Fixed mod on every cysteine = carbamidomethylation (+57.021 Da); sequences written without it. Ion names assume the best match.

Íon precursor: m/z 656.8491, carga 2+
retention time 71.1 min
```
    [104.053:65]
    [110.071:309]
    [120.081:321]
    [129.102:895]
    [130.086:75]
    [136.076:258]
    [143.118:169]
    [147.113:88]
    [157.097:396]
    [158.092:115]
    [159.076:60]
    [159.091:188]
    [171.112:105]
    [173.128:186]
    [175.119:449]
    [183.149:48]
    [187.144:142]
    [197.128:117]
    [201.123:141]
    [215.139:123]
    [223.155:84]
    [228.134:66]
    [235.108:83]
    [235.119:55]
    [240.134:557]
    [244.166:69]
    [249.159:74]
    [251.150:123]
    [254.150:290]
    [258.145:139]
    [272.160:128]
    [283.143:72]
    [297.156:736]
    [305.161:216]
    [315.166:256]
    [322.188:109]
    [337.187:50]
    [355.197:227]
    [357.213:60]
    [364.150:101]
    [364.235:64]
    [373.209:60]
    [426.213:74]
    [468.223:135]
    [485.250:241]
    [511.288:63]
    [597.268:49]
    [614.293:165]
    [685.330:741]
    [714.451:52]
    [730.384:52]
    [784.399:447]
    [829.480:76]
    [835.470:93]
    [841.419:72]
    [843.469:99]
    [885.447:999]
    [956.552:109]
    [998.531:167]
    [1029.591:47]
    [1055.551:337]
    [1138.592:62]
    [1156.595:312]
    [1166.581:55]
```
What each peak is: 885.447 (y7) | 129.102 (a1) | 685.330 (y5) | 297.156 (b3-18) | 240.134 (b2-18) | 175.119 (y1) | 784.399 (y6) | 157.097 (b1) | 1055.551 (y9) | 120.081 (immonium F) | 1156.595 (y10) | 254.150 (int(TGL-18)) | 136.076 (immonium Y) | 315.166 (b3) | 485.250 (y3) | 305.161 (y2-17) | 173.128 (int(TV-28)) | 143.118 (int(GL-28)) | 998.531 (y8) | 614.293 (y4) | 187.144 (int(LT-28)) | 201.123 (int(TV)) | 258.145 (b2) | 468.223 (y3-17) | 272.160 (int(TGL)) | 215.139 (int(LT)) | 197.128 (int(LT-18)) | 158.092 (y1-17) | 322.188 (y2) | 171.112 (int(GL)) | 364.150 (int(AEY)) | 511.288 (b5-18) | 373.209 (int(TGLT)) | 159.076 (int(TG)) | 597.268 (y4-17)
Possible identities:
- [+43.0058]-LTGLTVAEYFR, probability 99%
Modified residues: carbamylation on the N-terminus | Elemental formula: C60H93N15O18 | Theoretical neutral mass: 1311.6823 Da | Intensity explained: 79% | Bonds covered: 10 of 10 | Source protein: ATP synthase F(1) complex subunit beta, mitochondrial (ATP5F1B, P06576) | Species: Homo sapiens | Observed mass: 1311.684 Da

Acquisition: Organism of origin: Homo sapiens. Sample conditions: clinical group: histologically normal; time: adult; material: CD4+ T cells; extract: basic reversed-phase peptide fractionation; method: basic reversed-phase fractionation, LTQ Orbitrap Velos; fraction: 02. Precursors were fragmented using HCD.